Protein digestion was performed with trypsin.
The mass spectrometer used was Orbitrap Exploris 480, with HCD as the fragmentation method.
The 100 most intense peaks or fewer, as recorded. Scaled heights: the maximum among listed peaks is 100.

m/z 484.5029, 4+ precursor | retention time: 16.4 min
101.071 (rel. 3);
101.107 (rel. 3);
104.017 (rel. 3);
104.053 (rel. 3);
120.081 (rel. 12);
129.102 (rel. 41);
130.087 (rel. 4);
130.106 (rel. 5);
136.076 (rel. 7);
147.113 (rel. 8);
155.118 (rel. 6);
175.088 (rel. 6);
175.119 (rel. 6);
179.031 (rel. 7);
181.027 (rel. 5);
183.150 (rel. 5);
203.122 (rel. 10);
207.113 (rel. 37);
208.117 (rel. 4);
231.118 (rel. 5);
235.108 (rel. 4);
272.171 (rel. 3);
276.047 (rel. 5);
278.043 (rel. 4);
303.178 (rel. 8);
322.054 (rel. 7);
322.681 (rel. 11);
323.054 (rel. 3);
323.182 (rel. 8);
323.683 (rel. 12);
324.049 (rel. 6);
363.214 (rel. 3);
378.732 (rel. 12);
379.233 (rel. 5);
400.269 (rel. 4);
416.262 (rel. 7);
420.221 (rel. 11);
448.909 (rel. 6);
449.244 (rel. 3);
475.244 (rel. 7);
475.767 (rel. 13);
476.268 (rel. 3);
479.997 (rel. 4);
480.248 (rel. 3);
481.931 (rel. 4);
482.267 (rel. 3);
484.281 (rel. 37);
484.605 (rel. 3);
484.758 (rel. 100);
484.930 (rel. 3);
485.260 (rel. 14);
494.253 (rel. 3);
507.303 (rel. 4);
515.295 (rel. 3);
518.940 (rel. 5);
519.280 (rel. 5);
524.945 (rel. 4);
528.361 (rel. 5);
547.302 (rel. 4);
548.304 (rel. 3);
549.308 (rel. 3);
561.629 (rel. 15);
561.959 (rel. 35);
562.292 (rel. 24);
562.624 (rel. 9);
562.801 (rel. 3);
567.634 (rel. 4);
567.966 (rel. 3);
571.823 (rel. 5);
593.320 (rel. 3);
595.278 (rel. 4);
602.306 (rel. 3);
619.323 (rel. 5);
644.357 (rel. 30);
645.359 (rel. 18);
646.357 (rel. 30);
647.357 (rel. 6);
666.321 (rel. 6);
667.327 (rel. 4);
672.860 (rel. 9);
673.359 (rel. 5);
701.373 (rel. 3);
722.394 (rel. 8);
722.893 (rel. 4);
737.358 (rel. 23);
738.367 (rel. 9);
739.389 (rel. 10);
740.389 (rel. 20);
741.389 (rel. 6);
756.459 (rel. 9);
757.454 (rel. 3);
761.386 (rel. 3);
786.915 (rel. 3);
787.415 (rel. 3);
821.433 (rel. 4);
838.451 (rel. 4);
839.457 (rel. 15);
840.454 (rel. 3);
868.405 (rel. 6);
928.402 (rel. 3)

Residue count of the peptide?
Length: 15 residues.

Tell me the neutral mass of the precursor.
M = (m/z − 1.00728) × 4 = 1933.982 Da.

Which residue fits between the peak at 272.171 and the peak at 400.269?
The spacing of 128.098 matches lysine (K), whose residue mass is 128.095.

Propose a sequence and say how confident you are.
SFQEVW[Oxidation]EKEPMKKPR - very high

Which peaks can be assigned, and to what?
imm. Q	101.07
imm. K	101.11
imm. M	104.05
imm. F	120.08
y1	175.12
a2	207.11
a2 13C	208.12
b2	235.11
y2	272.17
y6^2	378.73
y6^2 13C	379.23
y3	400.27
y10^3	448.91
y10^3 13C	449.24
precursor-H2O^4	480.00
precursor-NH3^4	480.25
y11^3	481.93
y11^3 13C	482.27
y8^2	507.30
y12^3	524.95
y4	528.36
y13^3	567.63
y13^3 13C	567.97
y9^2	571.82
y10^2	672.86
y10^2 13C	673.36
y11^2	722.39
y11^2 13C	722.89
y6	756.46
y12^2	786.92
y12^2 13C	787.42